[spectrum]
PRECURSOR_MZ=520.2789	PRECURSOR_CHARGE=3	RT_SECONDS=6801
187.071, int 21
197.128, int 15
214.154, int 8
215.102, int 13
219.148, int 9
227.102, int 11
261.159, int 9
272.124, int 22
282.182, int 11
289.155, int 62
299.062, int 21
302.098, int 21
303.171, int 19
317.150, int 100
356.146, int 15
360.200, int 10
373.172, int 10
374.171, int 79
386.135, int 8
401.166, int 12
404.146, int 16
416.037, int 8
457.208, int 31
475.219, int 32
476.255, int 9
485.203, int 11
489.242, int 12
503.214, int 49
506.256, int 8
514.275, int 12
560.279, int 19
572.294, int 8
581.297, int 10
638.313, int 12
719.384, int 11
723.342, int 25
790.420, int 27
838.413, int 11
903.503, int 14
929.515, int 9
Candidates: {"QLGVEELADRPFGK": "90%"}
Mods: none
Error: -0.2 ppm
Backbone bonds with an ion: 4 of 13
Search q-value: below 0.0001
Protein: ABC transporter, ATP-binding protein (CT0753, Q8KED6)
Location: 148-161
Species: Chlorobaculum tepidum
Neutral mass: 1557.815 Da
Residues whose order the peaks leave open: Q1-V4, D9-K14
Peak annotations: y7 790.420, y8 903.503, precursor-H2O^3 514.275, b6-H2O 638.313, y6 719.384, y10^2 581.297, a2 214.154, y10-H2O^2 572.294

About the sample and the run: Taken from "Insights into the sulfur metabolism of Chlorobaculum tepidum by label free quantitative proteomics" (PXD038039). Source species: Chlorobaculum tepidum TLS. Recorded for this sample: material: whole cell lysate; time: 20 hours post incubation. The protease here was trypsin. Which fragmentation method? HCD.